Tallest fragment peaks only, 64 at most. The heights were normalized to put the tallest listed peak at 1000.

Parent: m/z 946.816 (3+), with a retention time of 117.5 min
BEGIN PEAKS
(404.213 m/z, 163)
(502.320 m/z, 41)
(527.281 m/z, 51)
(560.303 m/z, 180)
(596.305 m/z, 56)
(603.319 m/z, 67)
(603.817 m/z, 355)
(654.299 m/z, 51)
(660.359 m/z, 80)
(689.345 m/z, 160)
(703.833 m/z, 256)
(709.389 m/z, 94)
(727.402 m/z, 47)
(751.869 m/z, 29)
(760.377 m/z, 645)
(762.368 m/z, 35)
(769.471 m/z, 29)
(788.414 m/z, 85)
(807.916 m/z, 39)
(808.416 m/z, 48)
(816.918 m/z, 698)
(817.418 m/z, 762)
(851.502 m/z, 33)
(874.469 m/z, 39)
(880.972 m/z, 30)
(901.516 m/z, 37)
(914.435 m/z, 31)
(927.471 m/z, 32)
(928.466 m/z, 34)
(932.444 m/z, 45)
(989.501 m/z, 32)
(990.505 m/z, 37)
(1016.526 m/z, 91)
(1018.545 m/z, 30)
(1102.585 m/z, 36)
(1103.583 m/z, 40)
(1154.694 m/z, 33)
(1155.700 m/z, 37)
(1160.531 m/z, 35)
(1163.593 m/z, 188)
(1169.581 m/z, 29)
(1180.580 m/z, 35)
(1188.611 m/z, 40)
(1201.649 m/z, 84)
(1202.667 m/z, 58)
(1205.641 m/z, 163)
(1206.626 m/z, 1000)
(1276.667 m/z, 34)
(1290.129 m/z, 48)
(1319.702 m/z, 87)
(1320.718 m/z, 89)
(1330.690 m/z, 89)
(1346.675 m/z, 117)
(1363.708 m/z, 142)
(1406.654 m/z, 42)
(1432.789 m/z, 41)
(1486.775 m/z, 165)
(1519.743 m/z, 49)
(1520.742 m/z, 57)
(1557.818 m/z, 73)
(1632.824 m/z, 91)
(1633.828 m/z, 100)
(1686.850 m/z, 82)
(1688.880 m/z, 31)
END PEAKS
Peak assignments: no assignments
Proposed peptide: not identified

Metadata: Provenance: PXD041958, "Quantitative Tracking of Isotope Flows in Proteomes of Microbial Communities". Sample conditions: organism: acid mine drainage microbial community; material: biofilm; time: time point 0; setting: laboratory bioreactor, 40 °C, aerobic. The protein sample was treated with trypsin for digestion. For these measurements the instrument was LTQ Orbitrap Velos and fragmentation was done by CID.